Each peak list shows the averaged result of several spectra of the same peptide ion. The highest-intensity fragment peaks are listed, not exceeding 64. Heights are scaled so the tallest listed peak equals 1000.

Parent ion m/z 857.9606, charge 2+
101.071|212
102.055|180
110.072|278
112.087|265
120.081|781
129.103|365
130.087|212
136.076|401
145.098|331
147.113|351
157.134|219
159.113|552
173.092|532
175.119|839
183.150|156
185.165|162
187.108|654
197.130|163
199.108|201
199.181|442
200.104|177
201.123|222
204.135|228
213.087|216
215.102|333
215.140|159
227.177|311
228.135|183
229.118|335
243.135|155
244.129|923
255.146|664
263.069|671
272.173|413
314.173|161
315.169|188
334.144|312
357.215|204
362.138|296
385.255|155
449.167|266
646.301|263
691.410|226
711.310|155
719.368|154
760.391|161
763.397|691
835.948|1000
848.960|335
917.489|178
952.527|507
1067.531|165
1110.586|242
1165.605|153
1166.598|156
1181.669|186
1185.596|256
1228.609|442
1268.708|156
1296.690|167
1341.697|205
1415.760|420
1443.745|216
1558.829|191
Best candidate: TAALIGVDYLAVSFPR plus a sodium ion in place of a proton (+21.982 Da), site not determined
Conf.: 99%
Protein match: Pyruvate kinase II (pykA, P21599)
Protein positions: 184-199
Ion assignments:
101.071|212 [?]
102.055|180 [?]
110.072|278 [?]
112.087|265 [imm(R-NH3)]
120.081|781 [imm(F)]
129.103|365 [?]
130.087|212 [?]
136.076|401 [imm(Y)]
145.098|331 [a2]
147.113|351 [?]
157.134|219 [?]
159.113|552 [?]
173.092|532 [b2]
175.119|839 [y1]
183.150|156 [?]
185.165|162 [?]
187.108|654 [?]
197.130|163 [?]
199.108|201 [?]
199.181|442 [?]
200.104|177 [?]
201.123|222 [?]
204.135|228 [?]
213.087|216 [?]
215.102|333 [?]
215.140|159 [?]
227.177|311 [?]
228.135|183 [?]
229.118|335 [?]
243.135|155 [?]
244.129|923 [b3]
255.146|664 [y2-NH3]
263.069|671 [?]
272.173|413 [y2]
314.173|161 [?]
315.169|188 [?]
334.144|312 [?]
357.215|204 [b4]
362.138|296 [?]
385.255|155 [?]
449.167|266 [?]
646.301|263 [?]
691.410|226 [?]
711.310|155 [?]
719.368|154 [?]
760.391|161 [?]
763.397|691 [b8]
835.948|1000 [?]
848.960|335 [prec-H2O^2]
917.489|178 [?]
952.527|507 [y8]
1067.531|165 [?]
1110.586|242 [b11]
1165.605|153 [?]
1166.598|156 [?]
1181.669|186 [?]
1185.596|256 [?]
1228.609|442 [y11-NH3]
1268.708|156 [?]
1296.690|167 [b13]
1341.697|205 [y12-NH3]
1415.760|420 [a14]
1443.745|216 [b14]
1558.829|191 [?]

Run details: organism=Escherichia coli. Peptides were fragmented with HCD.